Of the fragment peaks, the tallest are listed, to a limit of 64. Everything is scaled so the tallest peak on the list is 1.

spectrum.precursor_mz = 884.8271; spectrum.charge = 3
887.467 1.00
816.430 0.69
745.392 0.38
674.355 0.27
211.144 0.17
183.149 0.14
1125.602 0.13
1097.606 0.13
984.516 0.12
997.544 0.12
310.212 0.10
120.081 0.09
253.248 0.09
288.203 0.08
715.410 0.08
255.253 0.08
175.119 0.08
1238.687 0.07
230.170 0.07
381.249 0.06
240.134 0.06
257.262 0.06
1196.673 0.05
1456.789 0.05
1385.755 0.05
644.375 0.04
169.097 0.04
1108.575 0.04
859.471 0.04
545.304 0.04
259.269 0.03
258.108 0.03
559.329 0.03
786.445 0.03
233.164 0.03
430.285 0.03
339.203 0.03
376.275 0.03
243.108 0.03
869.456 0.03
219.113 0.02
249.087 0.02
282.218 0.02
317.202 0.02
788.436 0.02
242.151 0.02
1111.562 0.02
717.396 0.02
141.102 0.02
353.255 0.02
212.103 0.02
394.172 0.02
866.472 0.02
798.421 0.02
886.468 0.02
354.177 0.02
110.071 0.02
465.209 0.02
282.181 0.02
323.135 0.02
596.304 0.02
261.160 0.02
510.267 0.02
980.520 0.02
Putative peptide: (+229.16)-SLEDAAAPLVAFLQNPAAVQELR (firm, 99%)
Calculated mass: 2651.4486 Da
Error: +4.1 ppm
Cleavages seen: 20 of 22
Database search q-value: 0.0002
Source protein: Eukaryotic translation initiation factor 3 subunit E (KIW84_062664, A0A9D4W7U7)
Species: Pisum sativum
Observed mass: 2651.459 Da
Ion assignments:
120.081  Imm-F
141.102  internal AP-CO
169.097  internal AP
175.119  y(1)
183.149  internal PL-CO
211.144  internal PL
212.103  internal NP
219.113  internal AF
230.170  tag ion
233.164  internal FL-CO
240.134  internal AAP
242.151  internal LQ
243.108  internal QN
258.108  internal QE
261.160  internal FL
282.181  internal APL
288.203  y(2)
310.212  internal PLV
317.202  b(1)
339.203  internal PAAV
354.177  internal NPAA
381.249  internal APLV
430.285  b(2)
545.304  y(4)
559.329  b(3)
596.304  internal PAAVQE
644.375  y(5)
674.355  b(4)
715.410  y(6)
717.396  a(5)
745.392  b(5)
786.445  y(7)
788.436  a(6)
798.421  b(6)-H2O
816.430  b(6)
859.471  a(7)
866.472  y(8)-NH3
869.456  b(7)-H2O
887.467  b(7)
980.520  y(9)-NH3
984.516  b(8)
997.544  y(9)
1097.606  b(9)
1108.575  y(10)-NH3
1125.602  y(10)
1196.673  b(10)
1238.687  y(11)
1385.755  y(12)
1456.789  y(13)

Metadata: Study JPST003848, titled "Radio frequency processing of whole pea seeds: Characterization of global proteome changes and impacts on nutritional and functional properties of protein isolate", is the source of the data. The sample was sourced from Lathyrus oleraceus subsp. oleraceus. Sample details: material: seed protein isolate. Digestion: trypsin. Instrument = Q Exactive.